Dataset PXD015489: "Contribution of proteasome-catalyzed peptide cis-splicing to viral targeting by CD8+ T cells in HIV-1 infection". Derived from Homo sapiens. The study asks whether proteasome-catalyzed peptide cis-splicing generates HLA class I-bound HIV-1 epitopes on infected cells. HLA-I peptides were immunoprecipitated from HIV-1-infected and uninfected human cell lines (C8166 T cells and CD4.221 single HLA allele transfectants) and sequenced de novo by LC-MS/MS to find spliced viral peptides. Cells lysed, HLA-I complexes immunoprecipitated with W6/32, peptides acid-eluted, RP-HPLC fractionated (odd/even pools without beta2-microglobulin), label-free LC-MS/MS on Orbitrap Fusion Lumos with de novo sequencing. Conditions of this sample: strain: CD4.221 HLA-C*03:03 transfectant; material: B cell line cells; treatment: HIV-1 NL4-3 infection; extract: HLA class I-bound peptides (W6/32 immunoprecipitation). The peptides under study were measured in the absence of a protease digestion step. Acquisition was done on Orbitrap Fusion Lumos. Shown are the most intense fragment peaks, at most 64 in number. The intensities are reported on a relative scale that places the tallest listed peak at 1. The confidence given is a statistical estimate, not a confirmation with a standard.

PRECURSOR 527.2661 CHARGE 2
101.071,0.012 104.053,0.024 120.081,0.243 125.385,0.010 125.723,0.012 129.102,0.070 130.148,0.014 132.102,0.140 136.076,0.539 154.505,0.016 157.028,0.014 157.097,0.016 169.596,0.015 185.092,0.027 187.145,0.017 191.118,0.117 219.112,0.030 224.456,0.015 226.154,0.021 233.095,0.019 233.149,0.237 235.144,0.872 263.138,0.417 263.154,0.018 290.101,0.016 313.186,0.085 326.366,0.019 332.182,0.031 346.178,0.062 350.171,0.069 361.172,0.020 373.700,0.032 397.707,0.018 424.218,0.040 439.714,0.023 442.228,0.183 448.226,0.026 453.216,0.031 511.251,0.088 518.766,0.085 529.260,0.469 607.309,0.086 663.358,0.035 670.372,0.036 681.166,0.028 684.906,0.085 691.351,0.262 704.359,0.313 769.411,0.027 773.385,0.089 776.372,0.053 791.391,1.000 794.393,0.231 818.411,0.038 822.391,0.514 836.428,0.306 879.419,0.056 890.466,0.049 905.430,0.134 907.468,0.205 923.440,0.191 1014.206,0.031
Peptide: YVSPKESPF (prob. 98%)
Mods: none
Formula: C50H72N10O15
Calculated mass: 1052.5179 Da
Intensity explained: 50%
From protein: Transferrin receptor protein 1 (TFRC, P02786)
Protein's organism: Homo sapiens
Measured neutral mass: 1052.518 Da
Annotation: F immonium 120.081, Y immonium 136.076, internal SP-CO 157.097, internal SP 185.092, internal PK 226.154, a2 235.144, b2 263.138, internal SPK 313.186, b3 350.171, internal SPKE 442.228, y5 607.309, b6 704.359, b7-H2O 773.385, b7 791.391, y8 890.466